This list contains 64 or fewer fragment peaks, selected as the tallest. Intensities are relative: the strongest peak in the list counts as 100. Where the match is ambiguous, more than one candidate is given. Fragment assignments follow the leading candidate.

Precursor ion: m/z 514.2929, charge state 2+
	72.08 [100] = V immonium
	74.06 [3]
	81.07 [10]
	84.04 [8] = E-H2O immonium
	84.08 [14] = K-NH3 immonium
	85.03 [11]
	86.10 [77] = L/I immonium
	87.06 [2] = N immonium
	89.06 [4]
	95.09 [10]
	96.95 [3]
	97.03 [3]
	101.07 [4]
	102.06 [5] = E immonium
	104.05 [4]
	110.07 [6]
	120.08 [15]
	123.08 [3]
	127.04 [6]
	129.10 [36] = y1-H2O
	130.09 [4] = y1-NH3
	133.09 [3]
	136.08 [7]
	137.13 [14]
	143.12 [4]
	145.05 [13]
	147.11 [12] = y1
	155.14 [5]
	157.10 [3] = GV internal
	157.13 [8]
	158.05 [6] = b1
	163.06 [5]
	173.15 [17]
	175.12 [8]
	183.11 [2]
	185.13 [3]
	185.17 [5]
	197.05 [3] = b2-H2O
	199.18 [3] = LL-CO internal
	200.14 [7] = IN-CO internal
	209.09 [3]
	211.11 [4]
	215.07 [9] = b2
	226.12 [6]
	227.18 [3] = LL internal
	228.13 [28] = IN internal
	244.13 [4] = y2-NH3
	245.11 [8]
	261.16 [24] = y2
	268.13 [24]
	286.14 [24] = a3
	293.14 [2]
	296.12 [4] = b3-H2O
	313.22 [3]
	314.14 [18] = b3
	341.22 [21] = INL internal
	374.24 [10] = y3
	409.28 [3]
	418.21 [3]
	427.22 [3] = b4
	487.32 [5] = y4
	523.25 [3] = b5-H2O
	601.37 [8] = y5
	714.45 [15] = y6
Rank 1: (+27.99)-EGVINLLNK
Match confidence: 90%
Modifications: formylation on the N-terminus | Precursor error: +0.3 ppm | Bond coverage: 8 of 8 | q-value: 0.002 | Protein: Bacterioferritin (bfrB, A0A0K2G8K8) | Location: 5-13 | Taxon: Nitrospira moscoviensis | Precursor neutral mass: 1026.571 Da | Residues the ladder does not order: none

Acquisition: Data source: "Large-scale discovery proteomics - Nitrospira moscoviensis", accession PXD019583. In terms of species, the sample is from Nitrospira moscoviensis. The sample: strain: M-1; genome: NZ_CP011801.1; material: cells; medium: NOB mineral salts medium with nitrite; setting: membrane bioreactor, steady state; extract: membrane protein fraction (DDM solubilised). The protease used was trypsin. What were the spectra measured on? Q Exactive.